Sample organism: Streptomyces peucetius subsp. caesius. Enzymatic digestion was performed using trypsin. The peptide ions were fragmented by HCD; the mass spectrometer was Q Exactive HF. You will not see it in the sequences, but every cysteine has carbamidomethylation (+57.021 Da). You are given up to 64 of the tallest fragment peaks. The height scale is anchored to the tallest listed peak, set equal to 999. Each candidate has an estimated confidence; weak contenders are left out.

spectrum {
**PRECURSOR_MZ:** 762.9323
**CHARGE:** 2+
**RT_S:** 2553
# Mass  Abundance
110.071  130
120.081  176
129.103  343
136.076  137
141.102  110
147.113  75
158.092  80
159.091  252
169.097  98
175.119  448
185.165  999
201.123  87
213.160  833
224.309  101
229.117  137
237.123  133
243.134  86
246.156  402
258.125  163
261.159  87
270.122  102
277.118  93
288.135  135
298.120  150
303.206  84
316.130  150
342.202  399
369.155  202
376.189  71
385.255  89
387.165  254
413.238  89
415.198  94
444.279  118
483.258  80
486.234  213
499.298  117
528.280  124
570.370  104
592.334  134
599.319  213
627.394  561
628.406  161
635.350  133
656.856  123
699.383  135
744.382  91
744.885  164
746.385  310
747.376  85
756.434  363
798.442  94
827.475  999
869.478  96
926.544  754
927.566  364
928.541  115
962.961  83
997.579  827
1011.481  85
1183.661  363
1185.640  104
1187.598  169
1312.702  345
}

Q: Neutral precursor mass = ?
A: From (m/z − 1.00728) × 2 we get 1523.850 Da.

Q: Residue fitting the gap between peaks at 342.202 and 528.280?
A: The residue mass of tryptophan (W) is 186.079, which matches the gap of 186.078.

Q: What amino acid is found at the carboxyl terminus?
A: It is lysine (K).

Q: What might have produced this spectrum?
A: LVEWAVAEGGPIRK
Probability: 99%

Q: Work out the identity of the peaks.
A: y1-H2O (129.103); y1 (147.113); Imm-W (159.091); a2 (185.165); int VE-CO (201.123); b2 (213.160); int VE (229.117); int WA (258.125); int EW-CO (288.135); int EW-H2O (298.120); int EW (316.130); b3 (342.202); int EWA-H2O (369.155); int EWA (387.165); int VEW (415.198); int VEWA (486.234); y10^2 (499.298); b4 (528.280); y5 (570.370); y11^2 (592.334); b5 (599.319); y6 (627.394); y12^2 (656.856); y7 (756.434); y8 (827.475); y9 (926.544); y10 (997.579); y11 (1183.661); y12 (1312.702)